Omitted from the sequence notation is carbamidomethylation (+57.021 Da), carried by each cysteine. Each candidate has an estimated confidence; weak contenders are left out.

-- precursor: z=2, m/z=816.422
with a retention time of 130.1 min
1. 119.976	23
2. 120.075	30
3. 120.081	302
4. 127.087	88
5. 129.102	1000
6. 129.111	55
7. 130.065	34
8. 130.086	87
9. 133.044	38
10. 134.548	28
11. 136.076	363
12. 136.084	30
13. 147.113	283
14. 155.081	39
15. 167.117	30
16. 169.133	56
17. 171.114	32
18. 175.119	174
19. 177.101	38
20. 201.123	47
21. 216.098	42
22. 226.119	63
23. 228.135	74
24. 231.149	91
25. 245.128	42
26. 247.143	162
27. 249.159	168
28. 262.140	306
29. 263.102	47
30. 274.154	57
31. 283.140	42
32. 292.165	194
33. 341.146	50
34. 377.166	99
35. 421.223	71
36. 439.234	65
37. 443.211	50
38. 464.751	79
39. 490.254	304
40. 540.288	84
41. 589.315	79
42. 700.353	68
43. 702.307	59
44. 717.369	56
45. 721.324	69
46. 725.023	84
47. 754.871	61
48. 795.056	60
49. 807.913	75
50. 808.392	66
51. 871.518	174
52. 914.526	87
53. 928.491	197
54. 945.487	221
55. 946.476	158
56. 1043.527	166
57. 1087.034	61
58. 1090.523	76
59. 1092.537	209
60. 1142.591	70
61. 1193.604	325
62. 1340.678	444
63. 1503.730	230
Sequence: KYFTFEVQVLDDK
How sure: confident, 99%
Molecular formula: C77H114N16O23; Calculated mass: 1630.8243 Da; Explained intensity: 66%; Backbone bonds with an ion: 11 of 12
Matched peaks: 147.11 y1; 262.14 y2; 377.17 y3; 490.25 y4; 589.32 y5; 717.37 y6; 945.49 y8; 1092.54 y9; 1193.60 y10; 1340.68 y11; 1503.73 y12; 292.17 b2; 439.23 b3; 540.29 b4; 1043.53 b8; 1142.59 b9; 129.10 y1-H2O; 130.09 y1-NH3; 700.35 y6-NH3; 274.15 b2-H2O; 421.22 b3-H2O; 807.91 precursor-NH3 2+; 228.14 int(VQ); 443.21 int(VLDD); 120.08 F immonium; 136.08 Y immonium

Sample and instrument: Taxon: Homo sapiens. Sample conditions: strain: LoVo. Enzymatic digestion was performed using trypsin. The experiment used HCD for fragmentation.